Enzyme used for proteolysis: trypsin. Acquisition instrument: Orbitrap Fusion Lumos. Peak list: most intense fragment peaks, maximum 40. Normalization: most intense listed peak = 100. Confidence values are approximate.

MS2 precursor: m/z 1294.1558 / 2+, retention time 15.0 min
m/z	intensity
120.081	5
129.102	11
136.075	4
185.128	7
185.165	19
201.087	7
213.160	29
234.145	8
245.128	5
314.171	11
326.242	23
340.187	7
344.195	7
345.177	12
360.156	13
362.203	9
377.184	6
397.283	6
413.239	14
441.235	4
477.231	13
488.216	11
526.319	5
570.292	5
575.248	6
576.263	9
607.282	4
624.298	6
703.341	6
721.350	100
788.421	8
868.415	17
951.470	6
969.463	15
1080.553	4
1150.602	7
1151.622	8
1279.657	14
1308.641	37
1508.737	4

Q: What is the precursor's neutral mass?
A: Evaluating 2 × (m/z − 1.00728) gives 2586.297 Da.

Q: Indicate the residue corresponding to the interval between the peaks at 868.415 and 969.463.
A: A difference of 101.048 is observed; it matches threonine (T), residue mass 101.048.

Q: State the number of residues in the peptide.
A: 22 amino acid residues.

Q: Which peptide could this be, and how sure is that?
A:
1. VILAEFDYKAEPLETFPFDQSK (0.99)

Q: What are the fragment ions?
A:
| m/z | ion |
|---|---|
| 721.350 | y6 |
| 1308.641 | y11 |
| 213.160 | b2 |
| 326.242 | b3 |
| 185.165 | a2 |
| 868.415 | y7 |
| 969.463 | y8 |
| 1279.657 | b11 |
| 477.231 | y4 |
| 360.156 | int(PFD) |
| 345.177 | y3-NH3 |
| 488.216 | int(PFDQ) |
| 129.102 | y1-H2O |
| 314.171 | int(LAE) |
| 362.203 | y3 |
| 234.145 | y2 |
| 788.421 | b7 |
| 340.187 | int(EPL) |
| 344.195 | y3-H2O |
| 185.128 | int(LA) |
| 1150.602 | b10 |
| 201.087 | int(AE) |
| 703.341 | y6-H2O |
| 624.298 | y5 |
| 397.283 | b4 |
| 951.470 | b8 |
| 575.248 | int(PFDQS) |
| 120.081 | imm(F) |
| 245.128 | int(FP) |
| 526.319 | b5 |
| 607.282 | y5-NH3 |
| 441.235 | int(PLET) |
| 1508.737 | y13 |
| 136.075 | imm(Y) |

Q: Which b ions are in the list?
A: b2, b3, b4, b5, b7, b8, b10 and b11.

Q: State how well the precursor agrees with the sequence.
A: Calculated m/z: 1294.1520; error: +3.0 ppm.

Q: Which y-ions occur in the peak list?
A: y2, y3, y4, y5, y6, y7, y8, y11 and y13.

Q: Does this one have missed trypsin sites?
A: No cut occurred after K9, so the count is 1.